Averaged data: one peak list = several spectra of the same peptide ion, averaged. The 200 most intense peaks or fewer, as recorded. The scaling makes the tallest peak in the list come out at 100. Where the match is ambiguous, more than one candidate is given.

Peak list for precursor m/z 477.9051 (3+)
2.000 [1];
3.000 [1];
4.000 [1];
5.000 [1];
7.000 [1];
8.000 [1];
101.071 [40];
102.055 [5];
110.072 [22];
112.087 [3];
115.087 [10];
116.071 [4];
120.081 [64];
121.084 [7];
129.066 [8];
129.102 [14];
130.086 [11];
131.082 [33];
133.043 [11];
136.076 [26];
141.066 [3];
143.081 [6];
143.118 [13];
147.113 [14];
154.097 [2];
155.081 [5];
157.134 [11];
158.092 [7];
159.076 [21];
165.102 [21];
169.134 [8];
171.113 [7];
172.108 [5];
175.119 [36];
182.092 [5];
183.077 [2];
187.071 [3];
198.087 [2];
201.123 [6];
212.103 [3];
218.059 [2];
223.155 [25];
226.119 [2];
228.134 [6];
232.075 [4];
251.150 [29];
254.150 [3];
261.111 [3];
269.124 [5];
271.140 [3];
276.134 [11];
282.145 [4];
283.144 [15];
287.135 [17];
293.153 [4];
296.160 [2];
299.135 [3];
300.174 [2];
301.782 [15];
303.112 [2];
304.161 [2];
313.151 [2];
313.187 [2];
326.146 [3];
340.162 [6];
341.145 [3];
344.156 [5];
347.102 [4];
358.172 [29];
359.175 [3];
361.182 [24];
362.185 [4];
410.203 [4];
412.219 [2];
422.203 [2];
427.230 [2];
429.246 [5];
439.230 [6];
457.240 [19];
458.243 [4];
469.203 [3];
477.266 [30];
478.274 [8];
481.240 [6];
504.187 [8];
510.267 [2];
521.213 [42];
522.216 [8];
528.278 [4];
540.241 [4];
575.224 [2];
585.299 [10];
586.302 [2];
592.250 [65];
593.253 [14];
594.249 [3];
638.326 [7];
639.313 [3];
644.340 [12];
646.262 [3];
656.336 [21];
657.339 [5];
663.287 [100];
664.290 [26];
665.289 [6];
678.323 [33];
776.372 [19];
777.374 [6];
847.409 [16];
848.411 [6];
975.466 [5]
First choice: SAQAVQALAAC(+57.02)GER (0.99)
Molecular formula: C57H98N20O21S | Intensity explained: 61% | Cleavages seen: 12 of 13 | Species: Escherichia coli
Fragment assignments:
ion	m/z
immonium Q	101.071
immonium E	102.055
immonium R-NH3	112.087
AA-CO internal	115.087
a2	131.082
immonium C(cam)	133.043
b2-H2O	141.066
AA internal	143.081
AV-CO internal	143.118
y1-NH3	158.092
b2	159.076
AV internal	171.113
y1	175.119
GE internal	187.071
C(+57.02)G internal	218.059
VQ internal	228.134
AC(+57.02) internal	232.075
y4++	261.111
b3-H2O	269.124
AQA internal	271.140
b3	287.135
AAC(+57.02) internal	303.112
y2	304.161
QAL internal	313.187
b4-H2O	340.162
b4-NH3	341.145
y3-NH3	344.156
C(+57.02)GE internal	347.102
b4	358.172
b4 isotope	359.175
y3	361.182
y3 isotope	362.185
QAVQ internal	427.230
a5	429.246
b5-H2O	439.230
b5	457.240
b5 isotope	458.243
y4-NH3	504.187
y4	521.213
y4 isotope	522.216
y5-NH3	575.224
b6	585.299
b6 isotope	586.302
y5	592.250
y5 isotope	593.253
y5 2nd isotope	594.249
b7-H2O	638.326
b7-NH3	639.313
y6-NH3	646.262
b7	656.336
b7 isotope	657.339
y6	663.287
y6 isotope	664.290
y6 2nd isotope	665.289
y7	776.372
y7 isotope	777.374
y8	847.409
y8 isotope	848.411
y9	975.466

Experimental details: The sample material stems from Escherichia coli. Spectra were acquired by HCD fragmentation.